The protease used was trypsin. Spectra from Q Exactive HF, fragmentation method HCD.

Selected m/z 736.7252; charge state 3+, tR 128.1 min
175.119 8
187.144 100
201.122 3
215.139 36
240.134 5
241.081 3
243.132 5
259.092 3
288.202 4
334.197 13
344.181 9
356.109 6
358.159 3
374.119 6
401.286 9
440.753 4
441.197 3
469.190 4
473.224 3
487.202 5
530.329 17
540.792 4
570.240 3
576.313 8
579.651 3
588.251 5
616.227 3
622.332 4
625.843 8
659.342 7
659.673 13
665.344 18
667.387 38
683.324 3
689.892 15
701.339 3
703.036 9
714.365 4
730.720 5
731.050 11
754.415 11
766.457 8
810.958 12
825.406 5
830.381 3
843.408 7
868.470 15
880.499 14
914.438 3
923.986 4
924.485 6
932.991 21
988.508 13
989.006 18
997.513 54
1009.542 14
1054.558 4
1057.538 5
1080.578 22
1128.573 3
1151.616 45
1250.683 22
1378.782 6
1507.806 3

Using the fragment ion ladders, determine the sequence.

Precursor: m/z 736.7252; charge: 3+; neutral mass: 2207.154 Da.

y ions: C-terminus first, starting mass water plus a proton (19.018):
y1 175.119: +156.101 = R
y2 288.202: +113.083 = L/I
y3 401.286: +113.084 = L/I
y4 530.329: +129.043 = E
y5 667.387: +137.058 = H
y6 766.457: +99.070 = V
y7 880.499: +114.042 = N
y8 1009.542: +129.043 = E
y9 1080.578: +71.036 = A
y10 1151.616: +71.038 = A
y11 1250.683: +99.067 = V
y12 1378.782: +128.099 = K
MH+ minus the last y ion: 829.38 = an unresolved gap

From the N-terminus, the b series, with one proton (1.007) as its origin:
b2 215.139: +214.132 = a gap that may be L/I + T (this step gives no order)
b3 344.181: +129.042 = E
b4 473.224: +129.043 = E
b5 588.251: +115.027 = D
b6 701.339: +113.088 = L/I
b7 830.381: +129.042 = E
b9 1057.538: +227.157 = a gap that may be A + R, or K + V (this step gives no order)
b10 1128.573: +71.035 = A

Together the steps give <gap 214.132>EEDLEKVAAENVHELLR, with each open stretch written as its mass. L = Leu or Ile.

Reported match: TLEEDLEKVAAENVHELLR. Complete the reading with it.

214.132: TL, 214.132 by calculation
Calculated mass 2207.143 Da; observed 2207.154 Da.

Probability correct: 99%
Interpreted peaks: 175.119 is y1, 288.202 is y2, 401.286 is y3, 530.329 is y4, 667.387 is y5, 334.197 is y5++, 766.457 is y6, 880.499 is y7, 440.753 is y7++, 1009.542 is y8, 1080.578 is y9, 540.792 is y9++, 1151.616 is y10, 576.313 is y10++, 1250.683 is y11, 625.843 is y11++, 1378.782 is y12, 689.892 is y12++, 754.415 is y13++, 810.958 is y14++, 868.470 is y15++, 932.991 is y16++, 622.332 is y16+++, 997.513 is y17++, 665.344 is y17+++, 703.036 is y18+++, 215.139 is b2, 344.181 is b3, 473.224 is b4, 588.251 is b5, 701.339 is b6, 830.381 is b7, 1057.538 is b9, 1128.573 is b10, 923.986 is y16-H2O++, 924.485 is y16-NH3++, 988.508 is y17-H2O++, 989.006 is y17-NH3++, 570.240 is b5-H2O, 683.324 is b6-H2O, 187.144 is a2, 730.720 is prec-H2O+++, 731.050 is prec-NH3+++, 241.081 is int. EE-H2O, 243.132 is int. LE, 259.092 is int. EE, 356.109 is int. EED-H2O, 358.159 is int. EDL, 374.119 is int. EED, 487.202 is int. LEED